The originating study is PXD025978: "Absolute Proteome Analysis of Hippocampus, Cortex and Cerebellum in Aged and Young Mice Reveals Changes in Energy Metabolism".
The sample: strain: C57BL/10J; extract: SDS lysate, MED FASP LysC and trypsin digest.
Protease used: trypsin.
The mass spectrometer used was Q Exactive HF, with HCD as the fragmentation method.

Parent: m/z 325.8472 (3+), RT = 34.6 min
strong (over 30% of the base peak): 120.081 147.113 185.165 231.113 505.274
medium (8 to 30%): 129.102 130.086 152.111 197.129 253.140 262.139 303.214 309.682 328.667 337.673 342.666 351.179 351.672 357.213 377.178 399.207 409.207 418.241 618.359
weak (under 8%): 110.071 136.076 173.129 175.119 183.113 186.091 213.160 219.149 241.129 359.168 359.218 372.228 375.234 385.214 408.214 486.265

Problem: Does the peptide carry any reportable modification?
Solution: Reportable modification: yes; cyclisation to pyroglutamate on the N-terminus.

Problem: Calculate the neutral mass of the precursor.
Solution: Applying (m/z − 1.00728) × 3 yields 974.520 Da.

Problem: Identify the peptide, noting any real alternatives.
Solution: [Gln->pyro-Glu]-QFVKDSIR
Posterior probability: 98%
Lower-ranked matches: none found

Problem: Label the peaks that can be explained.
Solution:
- imm(F), 120.081
- y1, 175.119
- a2, 231.113
- y5(2+), 309.682
- y6(2+), 359.218
- y3, 375.234
- b4, 486.265
- y5, 618.359

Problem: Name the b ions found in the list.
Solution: b4.